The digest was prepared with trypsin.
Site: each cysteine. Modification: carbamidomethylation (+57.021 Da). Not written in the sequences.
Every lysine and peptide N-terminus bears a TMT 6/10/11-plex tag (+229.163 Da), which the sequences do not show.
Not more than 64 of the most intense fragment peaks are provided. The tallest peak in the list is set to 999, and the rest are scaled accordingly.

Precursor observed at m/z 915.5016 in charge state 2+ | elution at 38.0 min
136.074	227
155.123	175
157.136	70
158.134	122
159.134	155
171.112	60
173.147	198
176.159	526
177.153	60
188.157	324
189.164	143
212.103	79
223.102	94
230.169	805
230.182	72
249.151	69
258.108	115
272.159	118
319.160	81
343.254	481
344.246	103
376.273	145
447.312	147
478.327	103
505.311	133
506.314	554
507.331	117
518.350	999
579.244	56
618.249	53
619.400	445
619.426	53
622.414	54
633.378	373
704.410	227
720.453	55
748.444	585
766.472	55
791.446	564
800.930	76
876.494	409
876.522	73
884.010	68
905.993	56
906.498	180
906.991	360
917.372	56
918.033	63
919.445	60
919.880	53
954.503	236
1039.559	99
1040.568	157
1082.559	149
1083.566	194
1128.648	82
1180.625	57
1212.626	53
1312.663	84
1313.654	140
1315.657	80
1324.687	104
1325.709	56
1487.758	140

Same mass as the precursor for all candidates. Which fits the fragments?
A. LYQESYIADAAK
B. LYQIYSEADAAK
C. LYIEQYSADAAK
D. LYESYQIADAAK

Candidate C. Matched b and y ions: 10 for A, 11 for B, 17 for C and 10 for D.

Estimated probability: 99%
Peak labels:
immonium Y	136.074
whole tag	230.169
int EQ	258.108
b1	343.254
y1	376.273
y2	447.312
a2	478.327
b2	506.314
y3	518.350
b3	619.400
y4	633.378
y5	704.410
b4	748.444
y6	791.446
b5	876.494
prec-18(2+)	906.498
prec-17(2+)	906.991
y7	954.503
b6	1039.559
y8	1082.559
y8 13C	1083.566
b8-17	1180.625
b9	1312.663
y10	1324.687
y11	1487.758